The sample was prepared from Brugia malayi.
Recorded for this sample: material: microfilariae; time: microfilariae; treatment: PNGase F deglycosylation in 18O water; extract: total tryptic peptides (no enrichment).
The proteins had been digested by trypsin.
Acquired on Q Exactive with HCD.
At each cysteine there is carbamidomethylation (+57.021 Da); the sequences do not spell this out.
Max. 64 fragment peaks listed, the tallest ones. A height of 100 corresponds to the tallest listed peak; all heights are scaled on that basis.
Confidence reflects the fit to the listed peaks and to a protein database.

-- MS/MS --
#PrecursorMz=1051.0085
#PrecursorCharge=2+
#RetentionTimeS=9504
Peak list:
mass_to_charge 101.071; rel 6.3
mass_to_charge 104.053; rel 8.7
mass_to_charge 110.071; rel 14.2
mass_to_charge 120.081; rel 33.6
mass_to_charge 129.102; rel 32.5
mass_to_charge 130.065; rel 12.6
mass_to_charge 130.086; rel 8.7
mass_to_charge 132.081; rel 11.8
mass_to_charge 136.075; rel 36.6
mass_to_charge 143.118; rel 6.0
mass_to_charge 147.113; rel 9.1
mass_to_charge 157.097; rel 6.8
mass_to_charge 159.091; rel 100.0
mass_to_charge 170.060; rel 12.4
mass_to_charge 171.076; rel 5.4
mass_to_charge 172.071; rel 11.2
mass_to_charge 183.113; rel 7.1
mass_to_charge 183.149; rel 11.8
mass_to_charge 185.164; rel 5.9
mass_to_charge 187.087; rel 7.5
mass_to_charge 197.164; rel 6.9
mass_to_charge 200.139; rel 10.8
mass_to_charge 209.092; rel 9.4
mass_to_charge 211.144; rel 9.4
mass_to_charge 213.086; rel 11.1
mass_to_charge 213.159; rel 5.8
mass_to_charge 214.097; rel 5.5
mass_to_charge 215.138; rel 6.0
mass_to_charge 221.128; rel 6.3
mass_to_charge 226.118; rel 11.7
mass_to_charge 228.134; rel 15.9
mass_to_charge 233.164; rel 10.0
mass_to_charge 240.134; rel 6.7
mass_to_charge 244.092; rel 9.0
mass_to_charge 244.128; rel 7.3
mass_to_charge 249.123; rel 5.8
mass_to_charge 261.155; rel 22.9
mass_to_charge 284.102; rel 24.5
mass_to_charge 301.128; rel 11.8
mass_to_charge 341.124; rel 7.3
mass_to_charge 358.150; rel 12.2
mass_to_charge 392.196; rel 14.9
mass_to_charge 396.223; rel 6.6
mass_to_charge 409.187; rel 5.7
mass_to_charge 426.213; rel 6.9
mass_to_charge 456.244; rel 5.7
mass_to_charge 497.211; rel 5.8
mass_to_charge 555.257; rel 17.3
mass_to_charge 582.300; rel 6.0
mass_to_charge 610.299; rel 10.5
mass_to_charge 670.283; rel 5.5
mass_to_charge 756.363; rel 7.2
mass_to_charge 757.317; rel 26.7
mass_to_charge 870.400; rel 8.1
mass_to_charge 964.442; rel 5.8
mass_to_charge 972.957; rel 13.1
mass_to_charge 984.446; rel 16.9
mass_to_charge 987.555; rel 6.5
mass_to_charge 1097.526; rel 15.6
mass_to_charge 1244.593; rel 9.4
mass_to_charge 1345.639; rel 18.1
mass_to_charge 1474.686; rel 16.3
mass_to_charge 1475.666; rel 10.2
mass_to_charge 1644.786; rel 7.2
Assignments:
- 147.113: y1+
- 261.155: y2+
- 392.196: y3+
- 555.257: y4+
- 670.283: y5+
- 757.317: y6+
- 870.400: y7+
- 984.446: y8+
- 1097.526: y9+
- 1244.593: y10+
- 1345.639: y11+
- 1474.686: y12+
- 1644.786: y14+
- 972.957: y16++
- 157.097: b2+
- 756.363: b7+
- 130.086: y1-NH3+
- 244.128: y2-NH3+
- 964.442: y16-NH3++
- 497.211: b5-NH3+
- 610.299: b6-NH3+
- 129.102: a2+
- 172.071: internal NG
- 200.139: internal LN-CO
- 221.128: internal TF-CO
- 228.134: internal LN
- 249.123: internal TF
- 301.128: internal WN
- 358.150: internal WNG
- 104.053: imm M
- 120.081: imm F
- 136.075: imm Y
- 159.091: imm W
Call: GVWNGLETFLNISDYMNK
Probability: 99%
Elemental formula: C95H141N23O29S
Calculated mass: 2099.9986 Da
Explained intensity: 66%
Backbone bonds with an ion: 14 of 17
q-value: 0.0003
Protein: Glutamate dehydrogenase (bma-gdh-1.2, A0A0K0JY49)
Protein positions: 246-263
Precursor neutral mass: 2100.002 Da